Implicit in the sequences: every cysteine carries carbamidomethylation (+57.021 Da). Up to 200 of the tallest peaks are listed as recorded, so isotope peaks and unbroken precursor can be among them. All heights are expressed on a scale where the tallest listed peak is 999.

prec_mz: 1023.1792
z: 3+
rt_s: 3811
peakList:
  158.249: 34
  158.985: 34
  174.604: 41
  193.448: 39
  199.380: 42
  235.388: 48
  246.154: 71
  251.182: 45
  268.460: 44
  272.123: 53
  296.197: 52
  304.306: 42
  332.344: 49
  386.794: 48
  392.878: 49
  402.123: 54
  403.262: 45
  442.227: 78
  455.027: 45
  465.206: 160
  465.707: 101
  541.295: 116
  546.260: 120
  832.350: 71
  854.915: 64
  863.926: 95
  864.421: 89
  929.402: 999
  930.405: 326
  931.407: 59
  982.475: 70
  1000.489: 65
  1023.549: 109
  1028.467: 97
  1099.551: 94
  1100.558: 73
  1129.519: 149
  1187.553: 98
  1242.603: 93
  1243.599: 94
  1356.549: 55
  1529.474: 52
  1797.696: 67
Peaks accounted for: 246.154 is y2+, 272.123 is b3+, 402.123 is int(DGDN), 442.227 is b5+, 465.206 is y9++, 465.707 is y9++ 13C, 541.295 is b6+, 546.260 is y5+, 832.350 is y8+, 929.402 is y9+, 930.405 is y9+ 13C, 931.407 is y9+ 13C2, 982.475 is b11-H2O+, 1000.489 is b11+, 1028.467 is y10+, 1099.551 is b12+, 1100.558 is b12+ 13C, 1129.519 is y11+, 1242.603 is y12+, 1243.599 is y12+ 13C
Candidate sequences:
1. VDGLGVSGSEVVIDGDNLVITVPGNDGNEAR: 90%
PTMs: none; Formula: C128H211N37O50; Share of listed intensity explained: 70%; Bond coverage: 12 of 30; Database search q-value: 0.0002; Taxon: Mycolicibacterium smegmatis; Neutral mass: 3066.516 Da; Residues whose order the peaks leave open: V1-G3, L4-G5, S7-V11, I13-V19, G24-D26, G27-E29, A30-R31

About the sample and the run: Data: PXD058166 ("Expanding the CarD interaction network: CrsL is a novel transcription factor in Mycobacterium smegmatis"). organism=Mycolicibacterium smegmatis. Sample conditions: material: cells; genotype: CarD-FLAG; treatment: anhydrotetracycline induction; dose: 1 ng/mL anhydrotetracycline; time: stationary phase (24 h); medium: Middlebrook 7H9 with 0.2% glycerol and 0.05% Tween 80; extract: anti-FLAG immunoprecipitation eluate. Proteolysis was carried out with trypsin. MS instrument: Orbitrap Fusion Lumos | fragmentation: HCD.